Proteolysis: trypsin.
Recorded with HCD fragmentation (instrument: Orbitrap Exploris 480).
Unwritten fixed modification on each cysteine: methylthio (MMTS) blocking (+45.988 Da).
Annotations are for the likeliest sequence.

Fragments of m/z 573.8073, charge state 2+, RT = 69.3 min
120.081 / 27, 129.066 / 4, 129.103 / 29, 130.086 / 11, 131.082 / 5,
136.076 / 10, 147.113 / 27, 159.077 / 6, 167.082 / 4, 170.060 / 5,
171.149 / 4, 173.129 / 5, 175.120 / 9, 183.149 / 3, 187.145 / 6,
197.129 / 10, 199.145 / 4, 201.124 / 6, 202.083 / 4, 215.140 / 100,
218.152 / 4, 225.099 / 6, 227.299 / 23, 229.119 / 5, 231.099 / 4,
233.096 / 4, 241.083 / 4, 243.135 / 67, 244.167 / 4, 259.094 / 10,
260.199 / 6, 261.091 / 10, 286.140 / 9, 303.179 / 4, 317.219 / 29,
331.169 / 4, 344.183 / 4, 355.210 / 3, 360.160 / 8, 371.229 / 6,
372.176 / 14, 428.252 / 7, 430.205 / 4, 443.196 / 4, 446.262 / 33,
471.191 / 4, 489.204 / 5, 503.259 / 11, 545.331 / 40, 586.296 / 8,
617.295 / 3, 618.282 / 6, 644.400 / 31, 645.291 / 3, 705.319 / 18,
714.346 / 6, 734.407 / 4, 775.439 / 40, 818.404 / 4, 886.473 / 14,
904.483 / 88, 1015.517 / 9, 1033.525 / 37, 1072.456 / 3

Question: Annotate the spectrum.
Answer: 129.10 is y1-H2O, 130.09 is y1-NH3, 147.11 is y1, 171.15 is int(VV-CO), 199.15 is int(VV), 201.12 is int(VE-CO), 215.14 is a2, 229.12 is int(VE), 231.10 is int(EE-CO), 233.10 is int(EM-CO), 241.08 is int(EE-H2O), 243.14 is b2, 259.09 is int(EE), 260.20 is y2, 261.09 is int(EM), 286.14 is int(VEG), 317.22 is y3, 344.18 is a3, 360.16 is int(EMV), 372.18 is b3, 428.25 is y4-H2O, 446.26 is y4, 489.20 is int(EEMV), 545.33 is y5, 644.40 is y6, 775.44 is y7, 886.47 is y8-H2O, 904.48 is y8, 1015.52 is y9-H2O, 1033.53 is y9

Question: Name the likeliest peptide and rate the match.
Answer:
1. LEEMVVEGLK (0.99)

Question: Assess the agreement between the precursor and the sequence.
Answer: Theory gives m/z 573.8074; the error is then -0.1 ppm.

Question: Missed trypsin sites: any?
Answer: No missed cleavages.

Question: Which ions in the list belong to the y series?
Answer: y1, y2, y3, y4, y5, y6, y7, y8 and y9.